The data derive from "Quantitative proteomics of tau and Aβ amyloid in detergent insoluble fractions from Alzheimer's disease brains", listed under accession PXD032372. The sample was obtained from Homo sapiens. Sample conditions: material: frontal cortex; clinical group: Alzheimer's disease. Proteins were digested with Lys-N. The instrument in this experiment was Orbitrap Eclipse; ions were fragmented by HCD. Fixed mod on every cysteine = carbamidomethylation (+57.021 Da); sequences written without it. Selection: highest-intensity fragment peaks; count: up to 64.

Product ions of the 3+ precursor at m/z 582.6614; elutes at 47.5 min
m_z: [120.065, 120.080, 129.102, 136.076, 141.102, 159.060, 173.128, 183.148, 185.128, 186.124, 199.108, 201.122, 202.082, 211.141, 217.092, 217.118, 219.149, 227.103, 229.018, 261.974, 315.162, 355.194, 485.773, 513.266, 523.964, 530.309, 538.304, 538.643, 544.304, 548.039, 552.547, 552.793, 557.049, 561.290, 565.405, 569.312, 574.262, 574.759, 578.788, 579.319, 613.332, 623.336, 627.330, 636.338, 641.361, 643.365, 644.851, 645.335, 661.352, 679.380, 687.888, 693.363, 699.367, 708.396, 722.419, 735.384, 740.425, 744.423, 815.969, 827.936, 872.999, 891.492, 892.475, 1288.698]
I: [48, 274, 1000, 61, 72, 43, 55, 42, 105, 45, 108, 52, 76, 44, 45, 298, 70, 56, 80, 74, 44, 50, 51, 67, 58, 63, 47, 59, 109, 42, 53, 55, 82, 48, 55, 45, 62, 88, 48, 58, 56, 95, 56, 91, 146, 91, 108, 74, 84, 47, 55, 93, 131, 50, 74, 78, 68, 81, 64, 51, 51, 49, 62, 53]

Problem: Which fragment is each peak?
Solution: 120.080 (F immonium), 186.124 (b2), 199.108 (y2-H2O), 217.118 (y2), 485.773 (b9-H2O++), 513.266 (b5), 544.304 (b10++), 579.319 (b11-NH3++), 636.338 (b12-NH3++), 641.361 (b6), 644.851 (b12++), 722.419 (b7-H2O), 740.425 (b7), 815.969 (b15++), 1288.698 (b12)

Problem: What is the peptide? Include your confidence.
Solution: KGTPEKVFTVSNIKTP
Confidence: firm, 99%
Runners-up: none in contention

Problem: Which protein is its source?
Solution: Synaptic vesicle glycoprotein 2B (SV2B, Q7L1I2), residues 328 to 343.

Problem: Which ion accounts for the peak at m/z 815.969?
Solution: mz=815.969; ion=b15++; description=the first 15 residues (KGTPEKVFTVSNIKT), charge 2+

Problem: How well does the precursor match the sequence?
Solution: The calculated m/z is 582.6647, so the error is -5.7 ppm.

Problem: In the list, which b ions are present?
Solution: b2, b5, b6, b7, b10, b12 and b15.